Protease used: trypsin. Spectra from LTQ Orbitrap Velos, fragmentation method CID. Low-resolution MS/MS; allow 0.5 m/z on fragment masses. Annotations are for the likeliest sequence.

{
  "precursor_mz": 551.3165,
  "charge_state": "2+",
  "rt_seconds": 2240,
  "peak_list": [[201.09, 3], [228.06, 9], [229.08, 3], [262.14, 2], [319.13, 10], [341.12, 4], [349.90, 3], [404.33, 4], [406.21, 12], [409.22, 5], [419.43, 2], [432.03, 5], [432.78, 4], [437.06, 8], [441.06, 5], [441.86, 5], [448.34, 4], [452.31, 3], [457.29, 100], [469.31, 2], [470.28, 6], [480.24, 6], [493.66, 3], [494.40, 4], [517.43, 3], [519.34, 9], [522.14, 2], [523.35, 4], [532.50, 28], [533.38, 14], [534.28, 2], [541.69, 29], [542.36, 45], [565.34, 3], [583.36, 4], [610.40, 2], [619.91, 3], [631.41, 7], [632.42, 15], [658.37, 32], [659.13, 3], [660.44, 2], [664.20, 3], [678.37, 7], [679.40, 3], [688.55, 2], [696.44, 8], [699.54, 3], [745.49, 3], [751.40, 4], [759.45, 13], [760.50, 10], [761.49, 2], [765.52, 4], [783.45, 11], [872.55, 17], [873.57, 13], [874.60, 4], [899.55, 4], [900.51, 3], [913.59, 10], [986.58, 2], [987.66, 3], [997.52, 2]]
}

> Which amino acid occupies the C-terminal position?
The residue is arginine (R).

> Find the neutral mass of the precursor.
By the relation M = (m/z − 1.00728) × 2, M is 1100.618 Da.

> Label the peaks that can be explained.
{"y2": 262.14, "y3": 319.13, "y4": 406.21, "y5": 519.34, "y6": 632.42, "y7": 745.49, "y9": 913.59, "y9(2+)": 457.29, "b5": 470.28, "b6": 583.36, "b7": 696.44, "b8": 783.45, "b5-H2O": 452.31, "b6-H2O": 565.34, "b7-H2O": 678.37, "b8-H2O": 765.52, "a10": 899.55, "prec-H2O(2+)": 542.36, "b7-H2O isotope": 679.40}

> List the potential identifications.
STPAILLSGSR (99%)

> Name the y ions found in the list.
y2, y3, y4, y5, y6, y7 and y9.